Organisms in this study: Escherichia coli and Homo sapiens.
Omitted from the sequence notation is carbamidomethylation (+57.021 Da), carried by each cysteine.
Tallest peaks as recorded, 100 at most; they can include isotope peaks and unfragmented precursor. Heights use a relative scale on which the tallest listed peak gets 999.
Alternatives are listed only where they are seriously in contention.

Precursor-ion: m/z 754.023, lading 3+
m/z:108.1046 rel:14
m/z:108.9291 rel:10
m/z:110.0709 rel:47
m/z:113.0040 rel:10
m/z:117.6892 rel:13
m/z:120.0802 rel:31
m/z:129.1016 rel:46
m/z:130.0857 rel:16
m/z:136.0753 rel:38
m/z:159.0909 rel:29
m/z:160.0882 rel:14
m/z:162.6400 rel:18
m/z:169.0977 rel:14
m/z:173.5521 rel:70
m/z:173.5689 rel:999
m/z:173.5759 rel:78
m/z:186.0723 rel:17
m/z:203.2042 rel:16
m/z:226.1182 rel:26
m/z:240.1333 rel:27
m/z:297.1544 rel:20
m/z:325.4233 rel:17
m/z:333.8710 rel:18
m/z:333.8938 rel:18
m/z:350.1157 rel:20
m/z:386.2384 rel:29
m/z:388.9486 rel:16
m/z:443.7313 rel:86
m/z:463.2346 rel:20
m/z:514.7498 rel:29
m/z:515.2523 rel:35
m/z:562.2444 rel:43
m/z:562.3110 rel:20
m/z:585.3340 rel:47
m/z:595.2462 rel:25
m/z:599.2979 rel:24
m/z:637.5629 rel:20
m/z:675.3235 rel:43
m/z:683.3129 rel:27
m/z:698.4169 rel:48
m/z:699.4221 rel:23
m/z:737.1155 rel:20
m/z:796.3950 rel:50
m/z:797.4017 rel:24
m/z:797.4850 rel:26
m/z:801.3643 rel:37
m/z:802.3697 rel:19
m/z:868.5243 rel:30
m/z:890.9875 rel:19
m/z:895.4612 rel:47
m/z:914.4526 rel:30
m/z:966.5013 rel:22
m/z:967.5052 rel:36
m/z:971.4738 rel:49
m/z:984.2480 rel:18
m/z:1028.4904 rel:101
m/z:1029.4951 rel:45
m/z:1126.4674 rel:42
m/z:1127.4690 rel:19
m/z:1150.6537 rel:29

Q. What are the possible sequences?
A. HGGFYLGS(ph)IGGPAAVLAQGS(ph)IK (firm)

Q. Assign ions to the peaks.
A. 683.3129 y(6), 796.3950 y(7), 895.4612 y(8), 966.5013 y(9), 562.2444 b(5), 675.3235 b(6), 1126.4674 b(11), 129.1016 y(1)-H2O, 130.0857 y(1)-NH3, 386.2384 y(4)-H3PO4, 595.2462 y(5)-NH3, 585.3340 y(6)-H3PO4, 698.4169 y(7)-H3PO4, 797.4850 y(8)-H3PO4, 868.5243 y(9)-H3PO4, 1150.6537 y(13)-H3PO4, 801.3643 b(8)-H3PO4, 914.4526 b(9)-H3PO4, 971.4738 b(10)-H3PO4, 1028.4904 b(11)-H3PO4, 514.7498 b(11)-H3PO4 2+, 226.1182 int. GPA, 240.1333 int. PAA, 297.1544 int. GPAA, 110.0709 immonium H, 120.0802 immonium F, 136.0753 immonium Y, 515.2523 b(11)-H3PO4 2+ iso1, 699.4221 y(7)-H3PO4 iso1, 797.4017 y(7) iso1, 802.3697 b(8)-H3PO4 iso1, 1029.4951 b(11)-H3PO4 iso1, 1127.4690 b(11) iso1

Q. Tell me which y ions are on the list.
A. y6, y7, y8 and y9.